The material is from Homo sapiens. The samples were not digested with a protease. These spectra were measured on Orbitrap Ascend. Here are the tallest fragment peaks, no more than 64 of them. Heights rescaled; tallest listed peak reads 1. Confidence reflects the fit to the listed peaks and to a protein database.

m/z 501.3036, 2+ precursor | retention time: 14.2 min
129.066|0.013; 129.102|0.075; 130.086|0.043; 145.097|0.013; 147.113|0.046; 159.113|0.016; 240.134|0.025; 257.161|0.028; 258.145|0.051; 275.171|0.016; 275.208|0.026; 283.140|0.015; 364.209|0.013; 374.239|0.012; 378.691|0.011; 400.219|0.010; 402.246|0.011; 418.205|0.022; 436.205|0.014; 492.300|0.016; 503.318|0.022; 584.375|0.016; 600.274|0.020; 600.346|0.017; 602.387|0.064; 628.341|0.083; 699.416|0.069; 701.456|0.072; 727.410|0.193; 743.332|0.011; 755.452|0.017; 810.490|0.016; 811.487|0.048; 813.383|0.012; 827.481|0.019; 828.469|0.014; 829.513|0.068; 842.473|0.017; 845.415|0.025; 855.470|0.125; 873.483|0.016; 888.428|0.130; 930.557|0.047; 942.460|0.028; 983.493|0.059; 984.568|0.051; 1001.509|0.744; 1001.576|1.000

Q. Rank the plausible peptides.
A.
* ATQVVVEKK: confident, 99%

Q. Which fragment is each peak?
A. 129.102 = y1-H2O; 701.456 = y6; 829.513 = y7; 602.387 = y5; 930.557 = y8; 147.113 = y1; 130.086 = y1-NH3; 275.208 = y2; 503.318 = y4; 584.375 = y5-H2O; 492.300 = precursor-H2O++; 283.140 = b3-H2O; 145.097 = a2; 400.219 = b4

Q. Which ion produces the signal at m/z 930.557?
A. For m/z 930.557, the assignment is y8: the last 8 residues (TQVVVEKK), charge 1+.

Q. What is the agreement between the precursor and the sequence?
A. The calculated m/z is 501.3031, so the error is +0.9 ppm.

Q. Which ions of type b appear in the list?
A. b4.